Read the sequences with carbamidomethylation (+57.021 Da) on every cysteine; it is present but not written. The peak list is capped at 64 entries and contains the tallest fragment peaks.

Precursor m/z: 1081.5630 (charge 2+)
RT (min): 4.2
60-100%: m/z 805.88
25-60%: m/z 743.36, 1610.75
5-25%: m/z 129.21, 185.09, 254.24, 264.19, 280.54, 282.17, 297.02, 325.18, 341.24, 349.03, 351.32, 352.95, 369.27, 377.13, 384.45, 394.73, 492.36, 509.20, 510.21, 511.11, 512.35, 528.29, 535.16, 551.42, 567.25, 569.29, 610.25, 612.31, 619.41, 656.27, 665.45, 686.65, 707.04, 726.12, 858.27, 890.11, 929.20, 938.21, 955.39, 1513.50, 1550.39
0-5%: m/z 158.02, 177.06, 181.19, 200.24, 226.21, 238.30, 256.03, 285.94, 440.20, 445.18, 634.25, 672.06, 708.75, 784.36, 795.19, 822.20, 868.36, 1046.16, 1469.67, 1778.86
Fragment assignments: 528.29 y4 | 743.36 y7 | 858.27 y8 | 955.39 y9 | 665.45 y13^2 | 708.75 y14^2 | 1513.50 y15 | 1610.75 y16 | 805.88 y16^2 | 1778.86 y18 | 890.11 y18^2 | 1046.16 y21^2 | 200.24 b2 | 297.02 b3 | 158.02 y1-NH3 | 510.21 y4-H2O | 567.25 y5-H2O | 656.27 y13-H2O^2 | 535.16 b6-NH3 | 509.20 b11-H2O^2 | 511.11 y4-H2O iso1
Rank 1: AKPSPAPPSTTTAPDASGPQKR, very strong, 99%
Modifications: none; Elemental formula: C92H152N28O32; Monoisotopic mass: 2161.1127 Da; Error: -0.6 ppm; Intensity explained: 51%; Cleavages seen: 12 of 21; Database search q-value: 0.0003

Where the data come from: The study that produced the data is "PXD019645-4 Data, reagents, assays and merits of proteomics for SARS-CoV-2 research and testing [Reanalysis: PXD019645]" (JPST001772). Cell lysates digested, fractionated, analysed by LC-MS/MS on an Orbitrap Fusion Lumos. The protease here was trypsin. Instrument for these spectra: Orbitrap Fusion Lumos. Fragment masses are of low resolution, good to about 0.5 m/z.